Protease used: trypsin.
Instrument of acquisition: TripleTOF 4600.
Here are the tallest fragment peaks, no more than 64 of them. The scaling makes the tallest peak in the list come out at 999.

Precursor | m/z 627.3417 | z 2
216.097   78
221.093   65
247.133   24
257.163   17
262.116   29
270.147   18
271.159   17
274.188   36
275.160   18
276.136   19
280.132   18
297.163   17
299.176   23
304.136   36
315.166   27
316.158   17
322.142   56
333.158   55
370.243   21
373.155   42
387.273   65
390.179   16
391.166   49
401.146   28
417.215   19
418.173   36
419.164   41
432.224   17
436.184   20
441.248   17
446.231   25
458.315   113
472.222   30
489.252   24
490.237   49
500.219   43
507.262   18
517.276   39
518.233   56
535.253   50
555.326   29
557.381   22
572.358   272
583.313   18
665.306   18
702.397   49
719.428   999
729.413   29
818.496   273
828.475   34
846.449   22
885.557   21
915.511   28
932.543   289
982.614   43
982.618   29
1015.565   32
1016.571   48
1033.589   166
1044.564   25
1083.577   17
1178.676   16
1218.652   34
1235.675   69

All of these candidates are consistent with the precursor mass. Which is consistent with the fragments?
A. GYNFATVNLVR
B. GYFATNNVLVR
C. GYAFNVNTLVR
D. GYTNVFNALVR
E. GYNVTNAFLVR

Pick D, GYTNVFNALVR. Ion matches (b and y): 4 for A, 4 for B, 4 for C, 12 for D and 6 for E.

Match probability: 99%
Ion assignments: [(216.097, "internal TN"), (221.093, "b2"), (257.163, "y2-NH3"), (274.188, "y2"), (299.176, "internal NAL"), (304.136, "b3-H2O"), (315.166, "internal TNV"), (322.142, "b3"), (333.158, "internal FNA"), (370.243, "y3-NH3"), (387.273, "y3"), (418.173, "b4-H2O"), (419.164, "b4-NH3"), (436.184, "b4"), (458.315, "y4"), (507.262, "a5"), (518.233, "b5-NH3"), (535.253, "b5"), (555.326, "y5-NH3"), (572.358, "y5"), (665.306, "b6-NH3"), (702.397, "y6-NH3"), (719.428, "y6"), (818.496, "y7"), (915.511, "y8-NH3"), (932.543, "y8"), (1015.565, "y9-H2O"), (1016.571, "y9-NH3"), (1033.589, "y9")]